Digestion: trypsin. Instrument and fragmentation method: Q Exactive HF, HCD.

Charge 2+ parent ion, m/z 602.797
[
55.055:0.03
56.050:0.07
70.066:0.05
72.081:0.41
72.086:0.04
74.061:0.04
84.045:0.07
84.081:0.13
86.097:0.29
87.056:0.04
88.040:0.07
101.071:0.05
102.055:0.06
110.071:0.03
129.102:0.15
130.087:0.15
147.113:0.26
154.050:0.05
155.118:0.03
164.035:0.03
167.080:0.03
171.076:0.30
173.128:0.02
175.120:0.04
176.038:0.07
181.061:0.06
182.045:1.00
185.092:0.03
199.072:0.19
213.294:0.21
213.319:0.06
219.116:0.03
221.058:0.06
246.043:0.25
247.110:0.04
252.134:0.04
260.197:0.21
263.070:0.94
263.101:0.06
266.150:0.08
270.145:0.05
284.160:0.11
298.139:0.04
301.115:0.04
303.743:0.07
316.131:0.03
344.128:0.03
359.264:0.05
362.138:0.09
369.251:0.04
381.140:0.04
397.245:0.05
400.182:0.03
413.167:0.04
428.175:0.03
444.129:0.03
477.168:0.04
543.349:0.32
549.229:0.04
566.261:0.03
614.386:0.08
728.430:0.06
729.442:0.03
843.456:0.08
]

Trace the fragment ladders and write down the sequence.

Precursor record: m/z 602.797 | charge 2+ | neutral mass 1203.579 Da.

In the y series, reading runs from the C-terminus and begins at water plus a proton (19.018):
y1 147.113: +128.095 = K
y2 260.197: +113.084 = L/I
y3 359.264: +99.067 = V
y5 543.349: +184.085 = a gap that could be P + S
y6 614.386: +71.037 = A
y7 728.430: +114.044 = N
y8 843.456: +115.026 = D
Going from the last y ion to the whole peptide (MH+): 361.13 = a gap of unknown composition

We read the b series from the N-terminus, starting from a proton (1.007):
b2 263.070: +262.063 = a gap that could be D + M(+15.99), or M + M
b3 362.138: +99.068 = V
b4 477.168: +115.030 = D

Putting the steps together: {262.063}VDNA{184.085}VLK. This is not a full sequence. Mass does not tell L from I, so L stands for either.

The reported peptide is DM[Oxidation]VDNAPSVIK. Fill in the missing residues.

DM[Oxidation] weighs 262.062, for the gap of 262.063.
PS weighs 184.085, for the gap of 184.085.
Peptide mass: 1203.581 Da (calculated).

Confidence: high
Peak assignments:
147.11  y1
260.20  y2
359.26  y3
543.35  y5
614.39  y6
728.43  y7
843.46  y8
263.07  b2
362.14  b3
477.17  b4
129.10  y1-H2O
130.09  y1-NH3
199.07  b2-CH4SO
298.14  b3-CH4SO
344.13  b3-H2O
413.17  b4-CH4SO
88.04  a1
167.08  internal PS-H2O
185.09  internal PS
219.12  internal M[Oxidation]V-CO
247.11  internal M[Oxidation]V
266.15  internal PSV-H2O
284.16  internal PSV
301.12  internal DNA
397.25  internal PSVI
400.18  internal VDNA
70.07  immonium P
72.08  immonium V
84.08  immonium K-NH3
86.10  immonium L/I
87.06  immonium N